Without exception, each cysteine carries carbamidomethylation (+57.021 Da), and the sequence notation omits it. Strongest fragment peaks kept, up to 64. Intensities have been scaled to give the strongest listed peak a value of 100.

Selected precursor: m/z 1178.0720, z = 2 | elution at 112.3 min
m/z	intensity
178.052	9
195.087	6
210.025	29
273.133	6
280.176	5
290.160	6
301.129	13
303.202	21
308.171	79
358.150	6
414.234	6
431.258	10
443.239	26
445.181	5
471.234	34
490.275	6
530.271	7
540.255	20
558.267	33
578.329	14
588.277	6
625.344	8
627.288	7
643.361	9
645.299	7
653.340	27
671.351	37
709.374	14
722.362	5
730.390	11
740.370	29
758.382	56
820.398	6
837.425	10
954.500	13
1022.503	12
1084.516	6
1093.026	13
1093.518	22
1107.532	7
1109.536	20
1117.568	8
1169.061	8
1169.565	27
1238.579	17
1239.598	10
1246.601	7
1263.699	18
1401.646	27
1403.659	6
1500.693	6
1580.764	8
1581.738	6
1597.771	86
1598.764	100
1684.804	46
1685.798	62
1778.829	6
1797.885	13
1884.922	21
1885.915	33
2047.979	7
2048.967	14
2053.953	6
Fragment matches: 303.202 y3 | 431.258 y4 | 578.329 y5 | 709.374 y6 | 837.425 y7 | 1022.503 y9 | 1109.536 y10 | 1238.579 y11 | 1401.646 y12 | 1500.693 y13 | 1597.771 y14 | 1684.804 y15 | 1797.885 y16 | 1884.922 y17 | 2047.979 y18 | 1093.026 y19^2 | 308.171 b3 | 471.234 b4 | 558.267 b5 | 671.351 b6 | 758.382 b7 | 954.500 b9 | 1117.568 b10 | 1246.601 b11 | 414.234 y4-17 | 820.398 y7-17 | 1580.764 y14-17 | 1084.516 y19-17^2 | 290.160 b3-18 | 540.255 b5-18 | 653.340 b6-18 | 740.370 b7-18 | 280.176 a3 | 443.239 a4 | 530.271 a5 | 730.390 a7 | 1169.061 prec-18^2 | 1169.565 prec-17^2 | 195.087 int GH | 273.133 int HY-28 | 301.129 int HY | 358.150 int GHY | 445.181 int GHYS | 1598.764 y14 13C | 1685.798 y15 13C | 1885.915 y17 13C | 2048.967 y18 13C
Top candidate: LGHYSLSPVYESGQQMFQGVK 0.99
Modified residues: none; Calculated mass: 2354.1365 Da; Mass error: -3.0 ppm; Share of listed intensity explained: 86%; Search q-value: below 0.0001; Protein: Kallikrein-5 (KLK5, Q9Y337); Taxon: Homo sapiens

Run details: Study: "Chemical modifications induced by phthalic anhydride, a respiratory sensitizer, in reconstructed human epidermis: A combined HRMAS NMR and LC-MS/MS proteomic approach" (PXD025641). The origin of the sample is Homo sapiens. For digestion, trypsin was used. The instrument was Q Exactive HF.